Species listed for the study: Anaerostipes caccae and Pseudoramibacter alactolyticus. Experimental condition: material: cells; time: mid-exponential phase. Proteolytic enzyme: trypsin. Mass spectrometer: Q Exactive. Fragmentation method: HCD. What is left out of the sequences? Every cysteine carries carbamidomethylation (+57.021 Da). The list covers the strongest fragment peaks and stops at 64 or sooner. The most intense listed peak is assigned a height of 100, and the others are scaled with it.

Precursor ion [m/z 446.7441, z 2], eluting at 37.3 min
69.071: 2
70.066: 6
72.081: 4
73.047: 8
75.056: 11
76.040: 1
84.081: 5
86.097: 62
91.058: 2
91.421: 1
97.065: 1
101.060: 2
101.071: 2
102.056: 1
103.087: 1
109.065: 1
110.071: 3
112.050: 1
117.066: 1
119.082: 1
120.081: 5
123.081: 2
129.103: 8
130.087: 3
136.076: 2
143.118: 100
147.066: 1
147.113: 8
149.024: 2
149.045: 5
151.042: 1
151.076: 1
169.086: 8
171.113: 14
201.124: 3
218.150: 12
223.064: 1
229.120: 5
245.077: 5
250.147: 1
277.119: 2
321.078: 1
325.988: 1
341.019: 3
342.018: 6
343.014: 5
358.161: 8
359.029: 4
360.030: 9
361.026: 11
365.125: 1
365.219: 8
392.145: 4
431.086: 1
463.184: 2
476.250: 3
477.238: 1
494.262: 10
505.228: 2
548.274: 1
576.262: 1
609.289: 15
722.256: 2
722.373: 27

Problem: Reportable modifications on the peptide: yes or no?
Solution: Nope.

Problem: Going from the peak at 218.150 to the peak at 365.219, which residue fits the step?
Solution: It works out to 147.069, which fits phenylalanine (F) (residue mass 147.068).

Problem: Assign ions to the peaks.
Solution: 143.118 = a2, 86.097 = immonium L/I, 722.373 = y6, 609.289 = y5, 171.113 = b2, 218.150 = y2, 494.262 = y4, 129.103 = y1-18, 358.161 = int. LDE, 365.219 = y3, 147.113 = y1, 229.120 = int. LD, 245.077 = int. DE, 120.081 = immonium F, 84.081 = immonium K-17, 392.145 = int. DEF, 201.124 = y2-17, 130.087 = y1-17, 476.250 = y4-18, 463.184 = int. DEFA, 505.228 = int. LDEF, 277.119 = int. EF, 102.056 = immonium E, 477.238 = y4-17

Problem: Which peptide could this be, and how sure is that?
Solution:
1. GILDEFAK [firm, 99%]